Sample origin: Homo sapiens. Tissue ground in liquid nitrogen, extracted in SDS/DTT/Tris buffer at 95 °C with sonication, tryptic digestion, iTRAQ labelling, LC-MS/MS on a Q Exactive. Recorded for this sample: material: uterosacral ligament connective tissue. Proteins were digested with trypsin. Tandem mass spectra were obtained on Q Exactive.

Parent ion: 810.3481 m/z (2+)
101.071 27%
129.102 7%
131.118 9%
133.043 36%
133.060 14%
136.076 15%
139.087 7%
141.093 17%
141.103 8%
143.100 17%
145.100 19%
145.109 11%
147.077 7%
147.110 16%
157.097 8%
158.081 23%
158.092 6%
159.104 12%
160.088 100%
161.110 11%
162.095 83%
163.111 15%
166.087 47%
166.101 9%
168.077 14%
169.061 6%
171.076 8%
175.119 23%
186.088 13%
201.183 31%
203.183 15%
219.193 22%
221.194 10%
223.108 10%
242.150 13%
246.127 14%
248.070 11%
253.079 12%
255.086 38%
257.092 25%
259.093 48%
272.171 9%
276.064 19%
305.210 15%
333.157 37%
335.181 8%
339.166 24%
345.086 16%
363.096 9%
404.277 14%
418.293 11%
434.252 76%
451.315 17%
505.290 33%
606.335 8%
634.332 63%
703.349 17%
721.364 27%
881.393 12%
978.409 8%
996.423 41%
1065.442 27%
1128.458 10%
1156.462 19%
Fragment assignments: 166.087 y1+, 223.108 y2+, 434.252 b1+, 505.290 b2+, 634.332 b3+, 721.364 b4+, 881.393 b5+, 996.423 b6+, 1156.462 b7+, 703.349 b4-H2O+, 978.409 b6-H2O+, 606.335 a3+, 1128.458 a7+, 345.086 internal-SC[+57.0215]D-H2O, 363.096 internal-SC[+57.0215]D, 101.071 Q immonium, 133.043 C(cam) immonium, 305.210 tag ion
Peptide: [+304.2054]-EAESC[+57.0215]DC[+57.0215]LQGF (confidence 0.99)
Calculated mass: 1618.6910 Da
Mass error: -5.8 ppm
Share of listed intensity explained: 35%
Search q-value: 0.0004
Neutral mass: 1618.682 Da
Termini: one end was not made by the enzyme
Stretches of unproven order: L8-Q9